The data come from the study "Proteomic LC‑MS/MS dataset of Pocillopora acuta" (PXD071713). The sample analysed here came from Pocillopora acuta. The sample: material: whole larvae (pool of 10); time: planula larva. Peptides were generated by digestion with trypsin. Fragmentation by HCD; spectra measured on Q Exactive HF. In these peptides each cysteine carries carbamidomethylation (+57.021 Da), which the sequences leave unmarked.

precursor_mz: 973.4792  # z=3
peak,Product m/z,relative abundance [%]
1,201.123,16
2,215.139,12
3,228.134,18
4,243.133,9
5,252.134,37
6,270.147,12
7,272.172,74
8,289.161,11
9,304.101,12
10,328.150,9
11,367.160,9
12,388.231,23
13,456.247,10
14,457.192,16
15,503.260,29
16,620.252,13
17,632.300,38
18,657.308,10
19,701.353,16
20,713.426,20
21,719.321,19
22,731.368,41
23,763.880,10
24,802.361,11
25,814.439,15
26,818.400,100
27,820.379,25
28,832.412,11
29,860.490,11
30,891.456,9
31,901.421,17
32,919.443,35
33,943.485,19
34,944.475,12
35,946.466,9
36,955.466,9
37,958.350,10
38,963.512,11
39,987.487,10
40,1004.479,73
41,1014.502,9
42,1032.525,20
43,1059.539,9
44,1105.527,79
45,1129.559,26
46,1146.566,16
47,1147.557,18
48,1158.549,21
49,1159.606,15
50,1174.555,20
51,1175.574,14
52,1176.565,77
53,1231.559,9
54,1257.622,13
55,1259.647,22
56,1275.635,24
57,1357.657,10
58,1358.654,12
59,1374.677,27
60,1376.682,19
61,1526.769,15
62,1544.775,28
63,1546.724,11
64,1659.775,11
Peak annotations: [(289.161, "y2 +NR"), (388.231, "y3 +V"), (503.260, "y4 +D"), (252.134, "y4^2"), (632.300, "y5 +E"), (731.368, "y6 +V"), (818.400, "y7 +S"), (1004.479, "y8 +W"), (1105.527, "y9 +T"), (1176.565, "y10 +A"), (1275.635, "y11 +V"), (1376.682, "y12 +T"), (1544.775, "y14 +PA"), (201.123, "b2 +LS"), (657.308, "b6"), (820.379, "b7 +Y"), (919.443, "b8 +V"), (1032.525, "b9 +L"), (1146.566, "b10 +N"), (1259.647, "b11 +L"), (1374.677, "b12 +D"), (1158.549, "y10-H2O"), (1257.622, "y11-H2O"), (1526.769, "y14-H2O"), (763.880, "y14-H2O^2"), (802.361, "b7-H2O"), (901.421, "b8-H2O"), (1357.657, "b12-NH3"), (228.134, "LN internal"), (270.147, "PAT internal"), (328.150, "PTE internal"), (456.247, "LNLD internal"), (457.192, "PTEE internal"), (719.321, "PTEEYV internal"), (1358.654, "b12-NH3 M+1")]
Best match: LSPTEEYVLNLDPATVATWSVEDVNR
Estimated confidence: 90%
Close rivals: n/a
Molecular formula: C129H200N32O45
Precursor error: -6.4 ppm
Backbone bonds with an ion: 19 of 25